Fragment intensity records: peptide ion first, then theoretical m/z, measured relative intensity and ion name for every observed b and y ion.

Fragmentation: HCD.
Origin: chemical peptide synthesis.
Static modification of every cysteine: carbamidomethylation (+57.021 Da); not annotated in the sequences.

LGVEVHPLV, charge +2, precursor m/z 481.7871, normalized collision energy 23
118.09 130 y1
171.11 280 b2
231.17 20 y2
270.18 210 b3
328.22 240 y3
366.71 20 b7(2+)
396.73 300 y7(2+)
399.22 90 b4
423.25 180 b8(2+)
425.25 20 y8(2+)
465.28 110 y4
498.29 30 b5
564.35 230 y5
635.35 140 b6
693.39 619 y6
732.40 60 b7
792.46 430 y7
845.49 180 b8
849.48 999 y8

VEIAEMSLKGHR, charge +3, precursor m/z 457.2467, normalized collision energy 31
175.12 190 y1
229.12 589 b2
305.69 10 y5(2+)
312.18 40 y2
342.20 20 b3
349.21 70 y6(2+)
369.20 350 y3
414.73 280 y7(2+)
479.25 280 y8(2+)
497.29 250 y4
514.77 999 y9(2+)
571.31 889 y10(2+)
610.38 140 y5
635.83 310 y11(2+)
697.41 400 y6
828.45 290 y7
957.49 230 y8
1028.53 200 y9

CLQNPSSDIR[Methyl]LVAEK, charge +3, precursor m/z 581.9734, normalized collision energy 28
147.11 110 y1
274.12 330 b2
276.16 50 y2
347.19 90 y3
402.18 210 b3
421.78 290 y7(2+)
516.22 90 b4
522.81 20 y9(2+)
566.32 70 y10(2+)
614.85 999 y11(2+)
671.87 549 y12(2+)
735.90 410 y13(2+)
792.44 70 y14(2+)
842.55 60 y7
1044.60 60 y9
1131.64 20 y10
1228.69 120 y11

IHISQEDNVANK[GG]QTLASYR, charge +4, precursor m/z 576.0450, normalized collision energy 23
175.12 20 y1
248.63 30 y4(2+)
251.15 90 b2
305.17 40 y5(2+)
338.18 60 y2
354.69 40 b6(2+)
355.70 20 y6(2+)
364.23 80 b3
412.20 90 b7(2+)
425.21 300 y3
451.27 40 b4
469.22 220 b8(2+)
488.58 30 b12(3+)
496.25 999 y4
518.76 280 b9(2+)
531.27 20 b13(3+)
540.79 90 y8(2+)
554.28 60 b10(2+)
564.95 100 b14(3+)
579.32 110 b5
597.81 170 y9(2+)
609.34 400 y5
611.30 30 b11(2+)
626.32 10 b16(3+)
633.33 819 y10(2+)
655.33 10 b17(3+)
682.87 140 y11(2+)
684.34 20 y17(3+)
708.37 100 b6
710.38 290 y6
732.37 80 b12(2+)
739.89 150 y12(2+)
796.39 90 b13(2+)
797.40 90 y13(2+)
823.39 140 b7
846.92 210 b14(2+)
861.92 10 y14(2+)
903.46 30 b15(2+)
937.44 380 b8
1036.51 70 b9
1107.54 30 b10
1221.59 20 b11

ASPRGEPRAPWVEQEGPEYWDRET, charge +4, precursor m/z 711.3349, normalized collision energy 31
120.07 70 y1
159.08 20 b2
256.13 30 b3
353.66 40 y5(2+)
402.54 10 b11(3+)
405.21 190 y3
412.23 10 b4
435.19 80 y6(2+)
461.75 20 b9(2+)
478.58 30 b13(3+)
510.27 10 b10(2+)
520.24 390 y4
548.24 420 y8(2+)
564.28 40 b15(3+)
576.75 90 y9(2+)
598.29 170 b6
603.31 330 b11(2+)
652.85 719 b12(2+)
706.32 729 y5
717.37 689 b13(2+)
781.40 490 b14(2+)
845.92 569 b15(2+)
865.41 150 b22(3+)
869.38 529 y6
874.43 999 b16(2+)
908.42 60 b23(3+)
987.48 400 b18(2+)
998.42 160 y7
1069.01 60 b19(2+)
1095.47 220 y8
1152.50 140 y9
1281.54 40 y10

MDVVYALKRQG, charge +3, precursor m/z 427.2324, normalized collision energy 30
204.10 20 y2
244.65 20 y4(2+)
247.07 300 b2
301.19 100 y5(2+)
336.71 200 y6(2+)
346.14 40 b3
360.20 190 y3
418.24 849 y7(2+)
467.78 709 y8(2+)
488.29 400 y4
517.31 350 y9(2+)
574.82 819 y10(2+)
601.38 420 y5
672.42 799 y6
835.48 999 y7
934.55 280 y8

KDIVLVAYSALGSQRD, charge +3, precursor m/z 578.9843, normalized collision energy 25
134.04 20 y1
290.15 20 y2
334.72 10 b6(2+)
338.17 120 y6(2+)
370.24 50 b7(2+)
373.69 30 y7(2+)
417.21 30 y8(2+)
418.20 50 y3
451.77 50 b8(2+)
456.28 30 b4
495.29 80 b9(2+)
498.74 30 y9(2+)
505.24 170 y4
530.81 50 b10(2+)
562.26 999 y5
569.37 60 b5
587.35 30 b11(2+)
668.43 110 b6
675.34 270 y6
739.47 190 b7
746.38 100 y7
833.41 90 y8
902.53 60 b8
989.57 40 b9
996.47 20 y9
1060.60 160 b10

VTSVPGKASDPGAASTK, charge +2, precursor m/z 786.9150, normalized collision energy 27
147.11 20 y1
201.12 50 b2
248.16 40 y2
288.16 70 b3
335.19 50 y3
387.22 90 b4
406.23 30 y4
593.81 949 y13(2+)
631.34 999 y7
643.34 90 y14(2+)
669.39 20 b7
686.86 130 y15(2+)
737.38 60 y16(2+)
740.43 40 b8
746.37 30 y8
833.40 60 y9
904.44 130 y10
942.49 649 b10
1032.53 20 y11
1089.55 50 y12
1186.61 729 y13
1238.64 20 b14
1325.67 20 b15
1372.71 20 y15

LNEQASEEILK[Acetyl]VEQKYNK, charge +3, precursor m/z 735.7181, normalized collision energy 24
147.11 20 y1
228.13 340 b2
261.16 30 y2
357.18 180 b3
424.22 20 y3
485.24 60 b4
539.80 30 y8(2+)
552.31 10 y4
556.27 40 b5
596.34 40 y9(2+)
649.34 10 b11(2+)
652.88 20 y10(2+)
680.37 30 y5
717.40 90 y11(2+)
781.92 100 y12(2+)
809.42 60 y6
825.44 509 y13(2+)
860.96 819 y14(2+)
908.48 50 y7
924.99 440 y15(2+)
989.51 999 y16(2+)
1030.02 30 b17(2+)
1046.53 340 y17(2+)
1078.59 40 y8
1191.67 40 y9

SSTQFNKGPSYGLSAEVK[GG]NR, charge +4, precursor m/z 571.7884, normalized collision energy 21
175.07 260 b2
175.12 40 y1
266.15 30 y3(2+)
276.12 20 b3
289.16 200 y2
315.69 160 y4(2+)
380.21 80 y5(2+)
404.18 80 b4
415.73 70 y6(2+)
417.55 10 y10(3+)
425.71 30 b8(2+)
459.24 130 y7(2+)
474.23 20 b9(2+)
478.92 80 y12(3+)
497.92 50 y13(3+)
515.79 30 y8(2+)
517.75 20 b10(2+)
531.30 480 y3
540.62 40 y14(3+)
544.30 100 y9(2+)
551.25 50 b5
578.64 240 y15(3+)
625.83 100 y10(2+)
627.66 999 y16(3+)
627.79 50 b12(2+)
630.37 310 y4
669.34 110 y11(2+)
670.34 539 y17(3+)
684.33 50 b13(2+)
704.03 609 y18(3+)
717.87 110 y12(2+)
727.85 50 b14(2+)
733.04 70 y19(3+)
746.38 100 y13(2+)
759.41 200 y5
763.37 20 b15(2+)
793.38 20 b7
827.89 90 b16(2+)
830.45 90 y6
850.41 50 b8
917.48 110 y7
940.98 40 y16(2+)
1034.49 20 b10
1087.59 20 y9

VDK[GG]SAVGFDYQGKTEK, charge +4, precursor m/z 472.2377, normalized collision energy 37
147.11 320 y1
215.10 210 b2
229.12 30 b3(2+)
276.16 130 y2
281.66 20 y5(2+)
285.15 50 y7(3+)
345.69 60 y6(2+)
377.20 360 y3
427.22 190 y7(2+)
457.24 130 b3
477.24 30 y13(3+)
484.74 290 y8(2+)
505.30 170 y4
558.27 140 y9(2+)
562.32 999 y5
586.78 260 y10(2+)
615.31 380 b5
636.32 50 y11(2+)
690.38 410 y6
771.40 30 b7
853.44 500 y7
968.47 639 y8
1115.54 40 y9
1172.56 130 y10
1271.63 30 y11

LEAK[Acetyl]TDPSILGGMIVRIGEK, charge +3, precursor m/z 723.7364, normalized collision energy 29
147.11 50 y1
243.13 440 b2
314.17 70 b3
333.18 50 y3
407.76 10 y7(2+)
446.26 30 y4
473.28 10 y8(2+)
484.28 90 b4
501.79 10 y9(2+)
530.30 80 y10(2+)
585.32 30 b5
586.84 110 y11(2+)
602.36 70 y5
686.90 30 y13(2+)
700.35 60 b6
701.43 70 y6
735.43 999 y14(2+)
784.42 10 b15(2+)
792.94 340 y15(2+)
814.51 90 y7
843.47 799 y16(2+)
884.44 60 b8
928.52 250 y17(2+)
945.55 50 y8
964.04 569 y18(2+)
997.52 70 b9
1002.58 110 y9
1028.56 90 y19(2+)
1059.60 400 y10
1172.68 220 y11
1285.77 20 y12
1372.80 10 y13
1469.85 70 y14

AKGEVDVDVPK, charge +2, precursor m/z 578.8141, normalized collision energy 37
147.11 130 y1
200.14 150 b2
244.17 999 y2
257.16 30 b3
343.23 170 y3
386.20 40 b4
458.26 60 y4
485.27 50 b5
543.30 90 y10(2+)
557.33 70 y5
600.30 50 b6
672.36 60 y6
699.37 60 b7
771.42 80 y7
814.39 150 b8
900.47 30 y8
913.46 40 b9
957.49 320 y9